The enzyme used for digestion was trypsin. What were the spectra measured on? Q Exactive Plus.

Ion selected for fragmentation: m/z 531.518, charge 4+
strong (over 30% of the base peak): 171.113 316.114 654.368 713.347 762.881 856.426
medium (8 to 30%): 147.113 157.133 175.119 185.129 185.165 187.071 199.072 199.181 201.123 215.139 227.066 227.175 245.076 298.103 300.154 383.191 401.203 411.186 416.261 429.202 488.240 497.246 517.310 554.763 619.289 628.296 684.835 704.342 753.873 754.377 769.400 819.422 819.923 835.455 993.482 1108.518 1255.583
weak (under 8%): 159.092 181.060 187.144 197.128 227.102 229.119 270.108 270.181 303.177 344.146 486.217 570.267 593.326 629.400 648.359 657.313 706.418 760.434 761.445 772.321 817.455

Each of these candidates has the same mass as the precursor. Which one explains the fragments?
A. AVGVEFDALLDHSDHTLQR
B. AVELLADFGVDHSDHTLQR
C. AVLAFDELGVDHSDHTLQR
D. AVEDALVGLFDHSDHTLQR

The answer is AVEDALVGLFDHSDHTLQR, option D. Matches (b and y ions) = 12 for A, 13 for B, 13 for C and 20 for D.

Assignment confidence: 99%
Assigned peaks:
- 157.133: int. AL-CO
- 171.113: b2+
- 175.119: y1+
- 185.129: int. AL
- 187.071: int. DA
- 187.144: int. TL-CO
- 197.128: int. TL-H2O
- 201.123: int. VE-CO
- 215.139: int. TL
- 227.066: int. ED-H2O
- 229.119: int. VE
- 245.076: int. ED
- 270.181: int. LVG
- 298.103: int. EDA-H2O
- 300.154: b3+
- 303.177: y2+
- 316.114: int. EDA
- 344.146: int. VED
- 416.261: y3+
- 486.217: b5+
- 488.240: y8-H2O++
- 497.246: y8++
- 517.310: y4+
- 554.763: y9++
- 619.289: y10-H2O++
- 628.296: y10++
- 654.368: y5+
- 684.835: y11++
- 704.342: y12-H2O++
- 713.347: y12++
- 753.873: y13-H2O++
- 754.377: y13-H2O++ M+1
- 762.881: y13++
- 769.400: y6+
- 819.422: y14++
- 819.923: y14++ M+1
- 856.426: y7+
- 993.482: y8+
- 1108.518: y9+
- 1255.583: y10+